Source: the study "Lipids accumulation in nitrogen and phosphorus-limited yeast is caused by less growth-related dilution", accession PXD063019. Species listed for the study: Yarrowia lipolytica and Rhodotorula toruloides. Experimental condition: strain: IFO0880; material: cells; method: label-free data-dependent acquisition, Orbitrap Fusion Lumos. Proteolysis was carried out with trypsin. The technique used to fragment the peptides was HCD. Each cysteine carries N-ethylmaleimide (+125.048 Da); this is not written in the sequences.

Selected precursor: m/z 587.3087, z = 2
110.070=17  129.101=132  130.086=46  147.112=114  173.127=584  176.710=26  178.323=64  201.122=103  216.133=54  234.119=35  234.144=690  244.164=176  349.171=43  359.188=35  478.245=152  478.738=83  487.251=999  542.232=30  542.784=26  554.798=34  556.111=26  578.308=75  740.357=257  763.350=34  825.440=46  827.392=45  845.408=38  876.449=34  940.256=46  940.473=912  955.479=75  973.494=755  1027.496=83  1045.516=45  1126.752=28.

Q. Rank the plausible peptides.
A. SLPIREEDSK (confident)

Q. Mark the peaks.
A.
147.112	y1
234.144	y2
349.171	y3
763.350	y6
876.449	y7
973.494	y8
487.251	y8++
201.122	b2
825.440	b7
940.473	b8
1027.496	b9
129.101	y1-H2O
130.086	y1-NH3
216.133	y2-H2O
955.479	y8-H2O
478.245	y8-H2O++
478.738	y8-NH3++
173.127	a2
578.308	precursor-H2O++
740.357	PIREED internal

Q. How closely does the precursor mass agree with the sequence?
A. Taking 587.3091 as the calculated m/z, the error equals -0.7 ppm.

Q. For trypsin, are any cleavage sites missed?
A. 1 skipped, after R5.